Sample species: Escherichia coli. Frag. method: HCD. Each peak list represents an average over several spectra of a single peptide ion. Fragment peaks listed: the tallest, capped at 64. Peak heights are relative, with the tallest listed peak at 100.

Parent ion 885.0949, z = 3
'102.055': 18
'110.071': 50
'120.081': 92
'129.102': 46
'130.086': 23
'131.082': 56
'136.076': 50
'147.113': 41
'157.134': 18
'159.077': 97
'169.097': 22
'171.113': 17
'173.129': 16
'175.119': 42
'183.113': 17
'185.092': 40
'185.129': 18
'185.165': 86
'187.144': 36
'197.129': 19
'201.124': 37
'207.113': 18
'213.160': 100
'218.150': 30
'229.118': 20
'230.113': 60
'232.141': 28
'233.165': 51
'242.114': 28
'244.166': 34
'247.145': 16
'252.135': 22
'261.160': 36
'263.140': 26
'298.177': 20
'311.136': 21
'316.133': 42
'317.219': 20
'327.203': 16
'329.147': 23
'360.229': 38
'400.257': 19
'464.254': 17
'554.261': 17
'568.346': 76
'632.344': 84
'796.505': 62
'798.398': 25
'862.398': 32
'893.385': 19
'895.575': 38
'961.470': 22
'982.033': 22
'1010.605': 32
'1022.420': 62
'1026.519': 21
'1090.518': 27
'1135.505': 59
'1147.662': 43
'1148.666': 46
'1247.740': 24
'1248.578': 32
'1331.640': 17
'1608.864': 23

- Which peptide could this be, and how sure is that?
  1. SAAYDFTHELLTTLEVDDPAM[Oxidation]VAK (very strong, 99%)

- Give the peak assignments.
  102.055 (imm(E)), 110.071 (imm(H)), 120.081 (imm(F)), 129.102 (y(1)-H2O), 130.086 (y(1)-NH3), 131.082 (a(2)), 136.076 (imm(Y)), 147.113 (y(1)), 159.077 (b(2)), 169.097 (internal PA), 171.113 (internal VA), 201.124 (y(2)-NH3), 218.150 (y(2)), 229.118 (internal EV), 230.113 (b(3)), 316.133 (internal PAM[Oxidation]), 317.219 (y(3)), 400.257 (y(4)-CH4SO), 464.254 (y(4)), 568.346 (y(6)-CH4SO), 632.344 (y(6)), 798.398 (y(8)-CH4SO), 862.398 (y(8)), 893.385 (b(8)), 961.470 (y(9)), 1022.420 (b(9)), 1026.519 (y(10)-CH4SO), 1090.518 (y(10)), 1135.505 (b(10)), 1331.640 (b(12)-H2O)

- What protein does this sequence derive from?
  HTH-type transcriptional regulator YjdC (yjdC, P0ACU7), residues 123 to 146.